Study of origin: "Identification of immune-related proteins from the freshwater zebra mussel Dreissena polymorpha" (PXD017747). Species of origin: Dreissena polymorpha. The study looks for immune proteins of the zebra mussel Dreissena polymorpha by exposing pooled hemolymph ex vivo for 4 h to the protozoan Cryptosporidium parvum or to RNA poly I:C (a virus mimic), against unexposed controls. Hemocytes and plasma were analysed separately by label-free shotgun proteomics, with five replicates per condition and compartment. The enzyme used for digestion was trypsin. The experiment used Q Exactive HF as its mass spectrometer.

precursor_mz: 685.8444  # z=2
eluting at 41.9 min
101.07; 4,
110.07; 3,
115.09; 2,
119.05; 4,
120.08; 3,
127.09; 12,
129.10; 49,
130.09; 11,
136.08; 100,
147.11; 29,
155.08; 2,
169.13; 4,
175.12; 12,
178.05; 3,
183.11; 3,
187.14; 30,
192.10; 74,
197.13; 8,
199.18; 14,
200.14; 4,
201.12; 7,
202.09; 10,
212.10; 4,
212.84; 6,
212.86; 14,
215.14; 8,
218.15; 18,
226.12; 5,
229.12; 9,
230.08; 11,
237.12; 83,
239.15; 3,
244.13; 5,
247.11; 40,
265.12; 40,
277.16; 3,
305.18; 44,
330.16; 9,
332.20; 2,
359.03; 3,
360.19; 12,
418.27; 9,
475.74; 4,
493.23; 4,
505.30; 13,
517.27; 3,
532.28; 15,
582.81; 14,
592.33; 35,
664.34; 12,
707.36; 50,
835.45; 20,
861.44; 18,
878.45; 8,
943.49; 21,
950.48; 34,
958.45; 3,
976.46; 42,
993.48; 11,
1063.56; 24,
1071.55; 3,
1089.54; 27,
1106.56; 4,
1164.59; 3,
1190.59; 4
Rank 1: not identified
Neutral mass: 1369.674 Da